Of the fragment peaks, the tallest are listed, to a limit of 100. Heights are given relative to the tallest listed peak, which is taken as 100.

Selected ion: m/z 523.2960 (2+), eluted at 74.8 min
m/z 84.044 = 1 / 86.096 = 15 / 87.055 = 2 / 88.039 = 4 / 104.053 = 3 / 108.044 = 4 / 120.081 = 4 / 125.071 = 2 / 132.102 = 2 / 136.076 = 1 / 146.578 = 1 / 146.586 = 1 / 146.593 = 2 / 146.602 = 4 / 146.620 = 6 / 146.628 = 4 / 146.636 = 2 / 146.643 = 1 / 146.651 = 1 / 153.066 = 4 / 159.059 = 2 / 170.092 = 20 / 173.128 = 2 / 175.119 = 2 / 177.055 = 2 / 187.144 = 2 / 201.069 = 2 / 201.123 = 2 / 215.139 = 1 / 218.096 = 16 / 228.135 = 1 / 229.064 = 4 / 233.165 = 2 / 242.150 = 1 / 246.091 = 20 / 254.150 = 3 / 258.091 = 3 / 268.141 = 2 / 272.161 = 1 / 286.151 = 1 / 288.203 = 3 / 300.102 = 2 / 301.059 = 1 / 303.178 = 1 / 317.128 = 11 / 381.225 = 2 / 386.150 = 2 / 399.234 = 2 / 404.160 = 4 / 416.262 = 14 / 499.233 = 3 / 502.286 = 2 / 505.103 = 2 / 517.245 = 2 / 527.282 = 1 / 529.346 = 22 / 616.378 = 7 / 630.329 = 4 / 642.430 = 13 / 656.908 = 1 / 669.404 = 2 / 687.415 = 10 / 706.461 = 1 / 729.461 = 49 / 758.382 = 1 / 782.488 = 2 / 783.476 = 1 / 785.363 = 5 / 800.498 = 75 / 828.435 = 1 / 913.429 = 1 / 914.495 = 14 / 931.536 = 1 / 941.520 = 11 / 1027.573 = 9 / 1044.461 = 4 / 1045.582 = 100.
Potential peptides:
1. NMASLIQRI: 99%
Chemical formula: C44H80N14O13S; Precursor error: +2.3 ppm; Share of listed intensity explained: 73%; Cleavages seen: 8 of 8; Measured neutral mass: 1044.577 Da
Annotation: 84.044: imm. Q-NH3 | 86.096: imm. L/I | 87.055: a1 | 104.053: imm. M | 132.102: y1 | 173.128: SL-CO internal | 201.123: SL internal | 218.096: a2 | 229.064: b2-NH3 | 242.150: IQ internal | 246.091: b2 | 254.150: ASL-H2O internal | 272.161: ASL internal | 288.203: y2 | 300.102: b3-NH3 | 317.128: b3 | 386.150: b4-H2O | 399.234: y3-NH3 | 404.160: b4 | 416.262: y3 | 499.233: b5-H2O | 517.245: b5 | 529.346: y4 | 630.329: b6 | 642.430: y5 | 729.461: y6 | 758.382: b7 | 782.488: y7-H2O | 783.476: y7-NH3 | 800.498: y7 | 914.495: b8 | 931.536: y8 | 1045.582: prec

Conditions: The sample was sourced from Homo sapiens. Sample details: run type: fraction series; strain: SK-N-MC expressing HLA-A*02:01; material: cells; health: Ewing sarcoma; treatment: untreated; extract: HLA class I peptides (bb7.2 immunoprecipitation); fraction: 10. Enzyme: none (no digestion step). Measurements were performed with Orbitrap Fusion as the instrument.